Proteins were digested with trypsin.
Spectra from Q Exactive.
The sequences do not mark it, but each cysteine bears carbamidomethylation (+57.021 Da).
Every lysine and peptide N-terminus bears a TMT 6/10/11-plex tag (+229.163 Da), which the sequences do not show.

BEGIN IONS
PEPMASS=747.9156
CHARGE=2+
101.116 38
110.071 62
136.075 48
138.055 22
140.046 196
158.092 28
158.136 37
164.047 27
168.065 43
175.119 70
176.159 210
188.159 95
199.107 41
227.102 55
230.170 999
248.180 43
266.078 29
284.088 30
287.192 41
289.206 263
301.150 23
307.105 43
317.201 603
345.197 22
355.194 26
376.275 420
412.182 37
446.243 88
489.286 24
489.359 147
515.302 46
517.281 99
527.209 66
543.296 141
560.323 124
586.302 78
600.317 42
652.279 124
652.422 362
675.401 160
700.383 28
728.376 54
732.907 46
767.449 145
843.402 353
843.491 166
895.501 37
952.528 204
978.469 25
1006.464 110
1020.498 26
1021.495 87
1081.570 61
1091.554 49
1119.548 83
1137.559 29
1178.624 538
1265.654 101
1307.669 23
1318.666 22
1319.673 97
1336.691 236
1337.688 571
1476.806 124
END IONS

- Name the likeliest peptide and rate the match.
  SPEGQDYLK [secure, 99%]

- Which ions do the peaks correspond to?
  y1 (376.28), y2 (489.36), y3 (652.42), y4 (767.45), y5 (895.50), y6 (952.53), y7 (1081.57), y8 (1178.62), b1 (317.20), b3 (543.30), b4 (600.32), b5 (728.38), b6 (843.40), b7 (1006.46), b8 (1119.55), a1 (289.21), a3 (515.30), a5 (700.38), a7 (978.47), a8 (1091.55), PE-CO internal (199.11), PE internal (227.10), PEGQ internal (412.18), PEGQD internal (527.21), Imm-Y (136.08), whole tag (230.17)